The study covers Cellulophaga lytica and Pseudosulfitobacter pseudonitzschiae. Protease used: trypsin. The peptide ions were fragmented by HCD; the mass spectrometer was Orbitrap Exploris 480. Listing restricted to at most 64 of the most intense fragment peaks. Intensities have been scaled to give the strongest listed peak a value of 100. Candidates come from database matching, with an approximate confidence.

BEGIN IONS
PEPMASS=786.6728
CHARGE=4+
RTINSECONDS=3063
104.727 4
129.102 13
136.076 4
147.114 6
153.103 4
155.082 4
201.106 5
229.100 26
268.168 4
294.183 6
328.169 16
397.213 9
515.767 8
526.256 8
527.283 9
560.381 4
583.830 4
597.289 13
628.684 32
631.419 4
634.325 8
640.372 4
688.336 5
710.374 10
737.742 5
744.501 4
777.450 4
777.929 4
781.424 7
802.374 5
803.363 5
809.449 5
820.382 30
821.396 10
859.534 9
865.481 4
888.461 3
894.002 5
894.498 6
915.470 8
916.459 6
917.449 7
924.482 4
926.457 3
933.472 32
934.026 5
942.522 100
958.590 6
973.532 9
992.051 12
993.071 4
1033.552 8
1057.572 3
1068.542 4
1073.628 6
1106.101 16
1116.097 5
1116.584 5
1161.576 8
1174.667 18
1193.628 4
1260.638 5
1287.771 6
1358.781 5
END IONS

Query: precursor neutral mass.
It comes to 3142.662 Da, via (m/z − 1.00728) × 4.

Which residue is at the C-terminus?
The residue is lysine (K).

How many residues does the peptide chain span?
Its length is 29 residues.

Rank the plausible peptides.
EAVKDYNIPMVPGIEEAITDVDLATKIAK (0.99)

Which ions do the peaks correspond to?
147.114,y1
560.381,y5
631.419,y6
744.501,y7
859.534,y8
958.590,y9
1073.628,y10
1174.667,y11
1287.771,y12
1358.781,y13
865.481,y16++
894.002,y17++
942.522,y18++
628.684,y18+++
992.051,y19++
1057.572,y20++
1106.101,y21++
737.742,y21+++
820.382,b7
933.472,b8
515.767,b9++
1161.576,b10
1260.638,b11
129.102,y1-H2O
526.256,b5-NH3
688.336,b6-H2O
802.374,b7-H2O
803.363,b7-NH3
915.470,b8-H2O
916.459,b8-NH3
155.082,internal PG
201.106,internal PM-CO
229.100,internal PM
268.168,internal PGI
328.169,internal PMV
397.213,internal PGIE
597.289,internal PGIEEA
136.076,Y immonium
894.498,y17++ 13C

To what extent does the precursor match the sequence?
The m/z should be 786.6691 in theory, so the error is +4.7 ppm.